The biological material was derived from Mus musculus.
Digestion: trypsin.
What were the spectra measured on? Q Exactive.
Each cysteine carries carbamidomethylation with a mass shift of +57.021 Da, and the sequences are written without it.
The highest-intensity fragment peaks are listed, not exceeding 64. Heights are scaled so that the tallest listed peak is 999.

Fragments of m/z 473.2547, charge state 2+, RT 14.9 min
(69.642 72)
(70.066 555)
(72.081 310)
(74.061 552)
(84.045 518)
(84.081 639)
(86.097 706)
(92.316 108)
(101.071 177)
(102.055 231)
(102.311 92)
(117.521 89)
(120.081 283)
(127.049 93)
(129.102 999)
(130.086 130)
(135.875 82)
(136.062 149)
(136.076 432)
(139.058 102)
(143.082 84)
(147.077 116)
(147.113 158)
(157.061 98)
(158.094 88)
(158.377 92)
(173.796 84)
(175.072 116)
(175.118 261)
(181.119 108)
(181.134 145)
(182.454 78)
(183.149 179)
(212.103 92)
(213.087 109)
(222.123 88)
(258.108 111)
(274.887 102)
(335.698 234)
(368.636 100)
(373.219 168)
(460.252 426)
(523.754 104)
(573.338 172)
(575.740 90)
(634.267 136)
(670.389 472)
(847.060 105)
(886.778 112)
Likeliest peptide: SSTPLSPTR
ID confidence: confident, 99%
Precursor mass error: +2.3 ppm | Bond coverage: 6 of 8 | Source protein: Prelamin-A/C (Lmna, P48678) | Residues whose order the peaks leave open: P7-T8
Peaks accounted for:
70.066  P immonium
74.061  T immonium
86.097  L/I immonium
147.077  a2
157.061  b2-18
158.094  y1-17
175.072  b2
175.118  y1
258.108  b3-18
335.698  y6(2+)
373.219  y3
460.252  y4
573.338  y5
670.389  y6